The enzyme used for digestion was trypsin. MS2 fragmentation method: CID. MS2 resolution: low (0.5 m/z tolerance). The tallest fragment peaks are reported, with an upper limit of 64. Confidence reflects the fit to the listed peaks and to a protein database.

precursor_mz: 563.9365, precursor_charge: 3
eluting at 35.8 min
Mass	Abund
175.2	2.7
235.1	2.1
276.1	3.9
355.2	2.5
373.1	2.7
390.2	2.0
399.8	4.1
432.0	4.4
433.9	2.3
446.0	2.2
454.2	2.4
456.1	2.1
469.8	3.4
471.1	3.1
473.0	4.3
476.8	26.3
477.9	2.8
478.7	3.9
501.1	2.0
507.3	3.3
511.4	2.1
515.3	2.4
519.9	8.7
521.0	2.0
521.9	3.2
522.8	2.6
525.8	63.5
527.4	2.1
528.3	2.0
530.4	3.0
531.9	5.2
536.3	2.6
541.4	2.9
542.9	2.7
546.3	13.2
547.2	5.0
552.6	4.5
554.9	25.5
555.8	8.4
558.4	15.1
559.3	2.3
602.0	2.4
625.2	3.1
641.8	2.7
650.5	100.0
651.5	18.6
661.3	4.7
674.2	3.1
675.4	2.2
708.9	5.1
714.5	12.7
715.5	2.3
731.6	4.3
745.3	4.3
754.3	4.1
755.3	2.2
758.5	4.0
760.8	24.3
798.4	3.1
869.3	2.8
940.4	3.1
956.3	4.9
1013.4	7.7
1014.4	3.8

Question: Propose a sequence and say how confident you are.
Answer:
#1 DFKPYQLHDQNER 99%

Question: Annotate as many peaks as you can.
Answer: 175.2: y_1, 399.8: y_6^2, 476.8: y_11^3, 515.3: b_8^2, 525.8: y_12^3, 546.3: y_4, 547.2: y_4 M+1, 558.4: p-H2O^3, 602.0: y_9^2, 650.5: y_10^2, 661.3: y_5, 714.5: y_11^2, 758.5: b_12^2, 798.4: y_6

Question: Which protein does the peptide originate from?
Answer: Glucose-1-phosphatase (agp, P19926), residues 323 to 335.

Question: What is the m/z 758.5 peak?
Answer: The m/z 758.5 peak is b_12^2, meaning the first 12 residues (DFKPYQLHDQNE), charge 2+.